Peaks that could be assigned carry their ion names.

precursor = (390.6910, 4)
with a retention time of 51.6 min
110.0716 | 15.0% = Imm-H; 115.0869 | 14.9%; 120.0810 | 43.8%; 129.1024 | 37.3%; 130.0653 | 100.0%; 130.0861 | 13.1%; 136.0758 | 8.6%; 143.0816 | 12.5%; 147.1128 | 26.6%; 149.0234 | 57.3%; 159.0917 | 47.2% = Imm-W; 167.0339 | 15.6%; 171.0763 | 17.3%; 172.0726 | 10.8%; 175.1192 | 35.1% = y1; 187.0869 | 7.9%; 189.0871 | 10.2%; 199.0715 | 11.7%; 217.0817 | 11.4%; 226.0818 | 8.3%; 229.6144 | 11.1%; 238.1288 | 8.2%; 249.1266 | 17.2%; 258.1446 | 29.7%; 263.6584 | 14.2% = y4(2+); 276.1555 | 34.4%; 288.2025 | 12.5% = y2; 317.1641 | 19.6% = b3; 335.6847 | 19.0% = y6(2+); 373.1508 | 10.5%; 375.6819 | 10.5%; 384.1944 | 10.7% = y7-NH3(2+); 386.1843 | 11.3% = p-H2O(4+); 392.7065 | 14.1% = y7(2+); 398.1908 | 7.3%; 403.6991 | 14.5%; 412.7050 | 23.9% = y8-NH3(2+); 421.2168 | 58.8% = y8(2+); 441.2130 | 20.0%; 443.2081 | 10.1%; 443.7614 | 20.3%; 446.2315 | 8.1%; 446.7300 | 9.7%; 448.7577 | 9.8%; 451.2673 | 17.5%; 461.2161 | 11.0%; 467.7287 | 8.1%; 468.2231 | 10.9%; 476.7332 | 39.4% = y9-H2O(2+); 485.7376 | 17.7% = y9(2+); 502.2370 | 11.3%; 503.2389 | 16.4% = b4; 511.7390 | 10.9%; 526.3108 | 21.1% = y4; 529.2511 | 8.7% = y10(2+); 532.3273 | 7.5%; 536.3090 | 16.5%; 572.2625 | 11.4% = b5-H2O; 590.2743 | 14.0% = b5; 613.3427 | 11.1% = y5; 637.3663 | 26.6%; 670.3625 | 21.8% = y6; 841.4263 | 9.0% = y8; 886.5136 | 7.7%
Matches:
  KGMWSEGNGSHTIR, 99%
Formula: C65H102N22O21S | Theoretical neutral mass: 1558.7311 Da | Precursor error: +2.5 ppm | Matched intensity: 37% | Backbone bonds with an ion: 10 of 13 | Protein: Staphylococcal nuclease domain-containing protein 1 (SND1, Q7KZF4) | Neutral mass: 1558.735 Da | Residues the ladder does not order: K1-M3, H11-T12

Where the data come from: Organism of origin: Homo sapiens. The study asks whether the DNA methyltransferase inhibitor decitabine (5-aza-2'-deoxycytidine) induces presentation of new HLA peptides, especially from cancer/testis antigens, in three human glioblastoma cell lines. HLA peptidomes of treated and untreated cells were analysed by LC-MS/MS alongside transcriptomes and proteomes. Sample details: material: glioblastoma cell line cells. Spectra were acquired by HCD fragmentation.